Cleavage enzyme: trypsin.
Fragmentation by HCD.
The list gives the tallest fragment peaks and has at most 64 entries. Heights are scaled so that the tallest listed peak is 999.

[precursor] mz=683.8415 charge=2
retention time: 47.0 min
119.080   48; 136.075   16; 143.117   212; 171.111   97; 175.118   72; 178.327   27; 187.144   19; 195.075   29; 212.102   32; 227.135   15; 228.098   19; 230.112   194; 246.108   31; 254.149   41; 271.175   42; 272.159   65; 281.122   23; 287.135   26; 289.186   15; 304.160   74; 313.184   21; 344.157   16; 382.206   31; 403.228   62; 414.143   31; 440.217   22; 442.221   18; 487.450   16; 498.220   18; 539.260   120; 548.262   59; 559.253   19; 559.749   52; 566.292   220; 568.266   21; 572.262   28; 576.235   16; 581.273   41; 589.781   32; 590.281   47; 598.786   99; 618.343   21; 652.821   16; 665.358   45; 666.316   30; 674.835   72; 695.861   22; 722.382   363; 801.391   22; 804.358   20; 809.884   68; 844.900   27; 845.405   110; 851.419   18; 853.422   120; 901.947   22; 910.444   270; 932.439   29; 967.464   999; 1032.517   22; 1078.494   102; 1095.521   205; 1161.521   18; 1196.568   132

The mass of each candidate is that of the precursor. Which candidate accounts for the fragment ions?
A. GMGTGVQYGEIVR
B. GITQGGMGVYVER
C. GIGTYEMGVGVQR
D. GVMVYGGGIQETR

Best fit: B
Matched b and y ion counts: 1 for A, 16 for B, 4 for C and 1 for D.

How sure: confident, 99%
Ion assignments: 175.118 y1 | 304.160 y2 | 403.228 y3 | 566.292 y4 | 665.358 y5 | 722.382 y6 | 853.422 y7 | 910.444 y8 | 967.464 y9 | 1095.521 y10 | 548.262 y10++ | 1196.568 y11 | 598.786 y11++ | 171.111 b2 | 272.159 b3 | 801.391 b9 | 287.135 y2-NH3 | 1078.494 y10-NH3 | 539.260 y10-H2O++ | 589.781 y11-H2O++ | 590.281 y11-NH3++ | 254.149 b3-H2O | 382.206 b4-H2O | 440.217 b5-NH3 | 143.117 a2 | 674.835 precursor-H2O++ | 212.102 int TQ-H2O | 230.112 int TQ | 344.157 int TQGG | 136.075 imm Y